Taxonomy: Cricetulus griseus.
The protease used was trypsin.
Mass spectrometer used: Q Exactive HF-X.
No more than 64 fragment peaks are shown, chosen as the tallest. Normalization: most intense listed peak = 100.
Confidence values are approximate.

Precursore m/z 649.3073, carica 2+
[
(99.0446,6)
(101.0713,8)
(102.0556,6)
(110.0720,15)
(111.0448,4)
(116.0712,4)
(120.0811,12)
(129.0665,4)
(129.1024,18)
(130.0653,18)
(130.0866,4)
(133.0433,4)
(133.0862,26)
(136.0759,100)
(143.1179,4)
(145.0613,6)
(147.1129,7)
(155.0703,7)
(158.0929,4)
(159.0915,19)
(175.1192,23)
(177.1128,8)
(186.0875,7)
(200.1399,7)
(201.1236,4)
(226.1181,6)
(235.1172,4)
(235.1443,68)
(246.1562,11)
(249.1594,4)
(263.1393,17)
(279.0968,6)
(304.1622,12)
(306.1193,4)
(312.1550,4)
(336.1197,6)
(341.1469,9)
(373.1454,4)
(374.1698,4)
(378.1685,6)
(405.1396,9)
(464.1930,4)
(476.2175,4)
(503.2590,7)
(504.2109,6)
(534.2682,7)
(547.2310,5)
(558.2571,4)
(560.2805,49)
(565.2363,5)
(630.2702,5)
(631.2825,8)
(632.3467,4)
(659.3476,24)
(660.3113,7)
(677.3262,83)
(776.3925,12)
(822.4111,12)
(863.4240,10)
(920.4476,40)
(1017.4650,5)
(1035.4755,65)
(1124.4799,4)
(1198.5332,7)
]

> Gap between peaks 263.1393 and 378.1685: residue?
That is a gap of 115.0292, so it matches asparagine (N) with deamidation (residue mass 115.0269).

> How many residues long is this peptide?
It contains 11 residues.

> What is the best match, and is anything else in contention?
VYN(+0.98)GSVPFEER (prob. 99%)

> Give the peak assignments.
ion	m/z
imm. Y	136.0759
y5	677.3262
a2	235.1443
y9	1035.4755
y8	920.4476
y1	175.1192
b2	263.1393
imm. F	120.0811
y2	304.1622
y6	776.3925
y7	863.4240
y10	1198.5332
b3	378.1685
imm. E	102.0556
internal-GS	145.0613
internal-YN(+0.98)	279.0968
b5-H2O	504.2109
internal-YN(+0.98)G	336.1197
y9-H2O	1017.4650
y1-NH3	158.0929
internal-PFE	374.1698